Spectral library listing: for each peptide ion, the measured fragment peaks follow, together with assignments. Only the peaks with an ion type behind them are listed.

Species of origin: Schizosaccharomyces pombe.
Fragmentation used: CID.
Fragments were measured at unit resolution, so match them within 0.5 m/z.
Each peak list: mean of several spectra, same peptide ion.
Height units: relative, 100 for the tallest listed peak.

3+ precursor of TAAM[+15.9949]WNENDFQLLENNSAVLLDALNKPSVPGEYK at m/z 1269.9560
593.3	63	y5
766.1	14	y14(2+)
822.6	26	y15(2+)
876.5	75	y8
877.6	15	y8 M+1
907.4	17	y17(2+)
1004.4	23	y9
1008.1	14	y19(2+)
1065.3	39	y20(2+)
1129.6	35	y21(2+)
1186.2	83	y22(2+)
1189.3	21	y31(3+)
1213.0	29	y32(3+)
1242.6	60	y23(2+)
1289.2	22	b23(2+)
1302.9	14	y12
1380.4	54	y25(2+)
1437.6	39	b12
1438.7	27	b12 M+1
1486.0	14	y27-H2O(2+)
1494.8	100	y27(2+)
1550.8	50	b13
1559.5	52	y28(2+)
1608.6	41	b29(2+)
1616.4	64	y29(2+)
1709.6	60	y30(2+)
Confidence: secure, 99%

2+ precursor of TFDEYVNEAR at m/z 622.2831
221.2	23	a2
246.3	8	y2
249.2	13	b2
364.1	11	b3
375.3	9	y3
472.3	6	y4-NH3
475.1	4	b4-H2O
489.3	43	y4
490.3	4	y4 M+1
493.2	10	b4
572.0	4	y9(2+)
588.3	36	y5
613.5	25	prec-H2O(2+)
638.2	11	b5-H2O
656.4	10	b5
657.3	3	b5 M+1
737.3	16	b6-H2O
751.3	45	y6
752.4	10	y6 M+1
755.3	11	b6
756.3	5	b6 M+1
880.5	22	y7
881.4	7	y7 M+1
981.5	7	b8-NH3
995.4	100	y8
996.5	29	y8 M+1
998.3	7	b8
1051.4	9	b9-H2O
1069.4	9	b9
1070.3	4	b9 M+1
Confidence: secure, 99%

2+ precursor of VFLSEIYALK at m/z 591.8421
219.2	14	a2
247.1	23	b2
331.3	5	y3
360.2	6	b3
494.3	14	y4
542.3	3	y9(2+)
558.3	4	b5-H2O
576.3	6	b5
582.8	30	prec-H2O(2+)
607.4	9	y5
671.4	4	b6-H2O
689.3	8	b6
736.4	12	y6
737.5	3	y6 M+1
823.4	51	y7
852.5	4	b7
923.4	4	b8
936.5	100	y8
937.5	17	y8 M+1
1018.5	3	b9-H2O
1036.6	10	b9
1037.6	3	b9 M+1
1083.5	3	y9
Confidence: secure, 99%